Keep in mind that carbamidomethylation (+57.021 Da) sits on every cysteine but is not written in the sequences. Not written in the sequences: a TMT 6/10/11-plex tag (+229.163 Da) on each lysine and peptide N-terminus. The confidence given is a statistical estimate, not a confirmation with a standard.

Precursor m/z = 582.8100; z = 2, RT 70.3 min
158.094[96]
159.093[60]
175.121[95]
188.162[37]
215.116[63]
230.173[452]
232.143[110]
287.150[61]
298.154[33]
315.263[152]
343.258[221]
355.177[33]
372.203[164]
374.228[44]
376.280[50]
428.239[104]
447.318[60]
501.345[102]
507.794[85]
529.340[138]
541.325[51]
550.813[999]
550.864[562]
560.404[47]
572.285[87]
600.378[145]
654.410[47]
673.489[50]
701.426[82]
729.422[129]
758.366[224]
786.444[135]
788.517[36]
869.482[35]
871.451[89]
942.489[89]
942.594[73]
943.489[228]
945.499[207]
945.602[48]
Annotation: 175.121 is y1 +R | 232.143 is y2 +G | 343.258 is b1 +L | 529.340 is b2 +W | 600.378 is b3 +A | 729.422 is b4 +E | 786.444 is b5 +G | 158.094 is y1-17 | 215.116 is y2-17 | 372.203 is y4-64 | 572.285 is y6-64 | 758.366 is y7-64 | 869.482 is b6-64 | 315.263 is a1 | 501.345 is a2 | 701.426 is a4 | 550.813 is prec-64(2+) | 159.093 is imm(W) | 230.173 is intact tag
Ranking: {"LWAEGM[Oxidation]GR": "99%"}
Calculated mass: 1163.5960 Da | Precursor mass error: +8.1 ppm | Matched intensity: 63% | Bond coverage: 7 of 7 | Residues the ladder does not order: none

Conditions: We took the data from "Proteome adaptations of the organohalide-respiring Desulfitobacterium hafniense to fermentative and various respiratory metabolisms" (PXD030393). The sample under study is from Desulfitobacterium hafniense DCB-2. Experimental condition: strain: DCB-2; material: cells; extract: OFF-Gel peptide fraction; fraction: 07. enzyme=trypsin. Peptides were fragmented with HCD and the spectra were recorded on Orbitrap Fusion Lumos.